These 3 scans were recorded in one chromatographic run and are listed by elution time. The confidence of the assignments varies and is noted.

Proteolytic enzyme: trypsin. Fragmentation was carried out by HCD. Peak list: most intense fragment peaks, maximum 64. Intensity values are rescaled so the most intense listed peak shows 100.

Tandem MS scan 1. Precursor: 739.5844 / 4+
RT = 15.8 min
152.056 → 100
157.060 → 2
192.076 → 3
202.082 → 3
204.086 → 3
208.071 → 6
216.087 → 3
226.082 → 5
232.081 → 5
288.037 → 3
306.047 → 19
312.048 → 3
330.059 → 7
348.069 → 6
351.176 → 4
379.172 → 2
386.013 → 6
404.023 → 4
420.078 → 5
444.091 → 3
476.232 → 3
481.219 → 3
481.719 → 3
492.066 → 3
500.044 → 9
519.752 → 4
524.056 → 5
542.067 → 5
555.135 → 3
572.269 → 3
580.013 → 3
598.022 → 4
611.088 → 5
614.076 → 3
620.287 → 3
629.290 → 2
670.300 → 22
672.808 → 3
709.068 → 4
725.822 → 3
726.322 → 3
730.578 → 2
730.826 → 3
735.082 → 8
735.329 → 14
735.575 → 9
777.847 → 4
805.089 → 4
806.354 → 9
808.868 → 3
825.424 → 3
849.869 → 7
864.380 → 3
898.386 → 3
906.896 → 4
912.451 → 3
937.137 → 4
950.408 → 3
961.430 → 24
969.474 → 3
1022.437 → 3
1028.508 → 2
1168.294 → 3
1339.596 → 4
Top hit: VPRPGSGSSSGSSNSGSQPGSHPGSQSGSGER
Confidence in the match: good, 90%
Modified residues: none
Bonds covered: 11 of 31
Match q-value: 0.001
Matched peaks:
961.430 → y10
670.300 → y14++
735.329 → precursor-NH3++++
735.575 → precursor-NH3++++ isotope
806.354 → y17++
735.082 → precursor-H2O++++
849.869 → y18++
906.896 → y19++
519.752 → b12-H2O++
1339.596 → y14
777.847 → y16++
969.474 → b11
726.322 → y15-NH3++ isotope
481.719 → y10++ isotope
725.822 → y15-NH3++
950.408 → y20++
202.082 → int GSG
912.451 → b10
672.808 → b15++
481.219 → y10++
898.386 → y19-NH3++
476.232 → b11-H2O++
864.380 → y9
808.868 → b18++
1022.437 → y22++
620.287 → b14-H2O++
572.269 → b13++
825.424 → b9
629.290 → b14++
379.172 → int PGSH

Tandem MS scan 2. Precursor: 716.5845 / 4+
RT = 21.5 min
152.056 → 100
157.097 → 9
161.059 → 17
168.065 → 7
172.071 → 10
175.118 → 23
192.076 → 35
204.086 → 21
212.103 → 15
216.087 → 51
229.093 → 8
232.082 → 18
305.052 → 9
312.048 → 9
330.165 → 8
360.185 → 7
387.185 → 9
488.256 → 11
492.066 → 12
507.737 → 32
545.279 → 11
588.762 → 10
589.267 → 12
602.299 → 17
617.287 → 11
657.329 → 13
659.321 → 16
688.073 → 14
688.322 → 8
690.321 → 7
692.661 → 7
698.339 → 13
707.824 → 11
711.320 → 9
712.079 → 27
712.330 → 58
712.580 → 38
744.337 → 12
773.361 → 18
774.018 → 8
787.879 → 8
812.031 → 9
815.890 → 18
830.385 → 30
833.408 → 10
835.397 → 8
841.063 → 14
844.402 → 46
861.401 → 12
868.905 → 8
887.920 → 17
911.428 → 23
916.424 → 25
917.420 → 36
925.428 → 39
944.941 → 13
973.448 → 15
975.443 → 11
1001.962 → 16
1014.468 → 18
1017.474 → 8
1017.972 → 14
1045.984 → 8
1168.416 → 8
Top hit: GPPGPVGPPGSNGPVGEP(ox)GPEGP(ox)AGNDGTPGR
Confidence in the match: speculative, 20%
Not ruled out: GPPGPVGPP(ox)GSNGPVGEPGPEGP(ox)AGNDGTPGR [speculative, 10%]
Matched peaks for the first candidate:
712.330 → precursor-NH3++++
844.402 → y9
925.428 → y20++
712.580 → precursor-NH3++++ isotope
507.737 → y11++
712.079 → precursor-H2O++++
916.424 → y20-H2O++
175.118 → y1
773.361 → y8
1014.468 → y11
602.299 → y6
887.920 → y19-H2O++
973.448 → y21-H2O++
698.339 → y7-H2O
387.185 → y8++
1045.984 → y23-NH3++

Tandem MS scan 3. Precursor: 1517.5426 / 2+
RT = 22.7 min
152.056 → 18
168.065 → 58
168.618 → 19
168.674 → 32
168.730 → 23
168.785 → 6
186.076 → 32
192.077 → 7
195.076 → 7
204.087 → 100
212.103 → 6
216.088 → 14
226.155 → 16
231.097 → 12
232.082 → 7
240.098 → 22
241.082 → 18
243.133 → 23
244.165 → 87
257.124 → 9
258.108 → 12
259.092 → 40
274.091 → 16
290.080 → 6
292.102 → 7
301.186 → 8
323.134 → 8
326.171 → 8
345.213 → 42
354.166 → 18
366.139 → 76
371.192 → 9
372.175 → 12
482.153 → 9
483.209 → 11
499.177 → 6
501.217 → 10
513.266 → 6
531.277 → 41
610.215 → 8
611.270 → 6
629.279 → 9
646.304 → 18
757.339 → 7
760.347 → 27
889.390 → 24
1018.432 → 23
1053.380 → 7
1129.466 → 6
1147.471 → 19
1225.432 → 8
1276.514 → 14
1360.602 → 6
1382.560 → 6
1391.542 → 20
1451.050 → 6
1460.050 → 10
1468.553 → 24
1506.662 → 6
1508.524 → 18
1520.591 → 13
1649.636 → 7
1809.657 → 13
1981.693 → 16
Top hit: EELEQQT(ph)DGDC(cam)EEDEEEENDGETPK
Confidence in the match: firm, 98%
Modified residues: phosphorylation on T7 and carbamidomethylation on C11
Bonds covered: 19 of 24
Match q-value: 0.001
Matched peaks:
244.165 → y2
345.213 → y3
531.277 → y5
259.092 → b2
760.347 → y7
1468.553 → precursor-H3PO4++
889.390 → y8
243.133 → int EL
1018.432 → y9
240.098 → int EQ-H2O
1391.542 → y12
1147.471 → y10
354.166 → b3-H2O
241.082 → b2-H2O
1508.524 → precursor-H2O++
646.304 → y6
1981.693 → y17
226.155 → y2-H2O
1276.514 → y11
1809.657 → y15
1520.591 → y13
231.097 → a2
258.108 → int EQ
372.175 → b3
483.209 → b4-H2O
501.217 → b4
629.279 → b5
257.124 → int QQ
371.192 → int LEQ
1225.432 → b10
757.339 → b6
1649.636 → y14
1053.380 → b8
513.266 → y5-H2O
290.080 → int C(cam)E
611.270 → b5-H2O
1129.466 → y10-H2O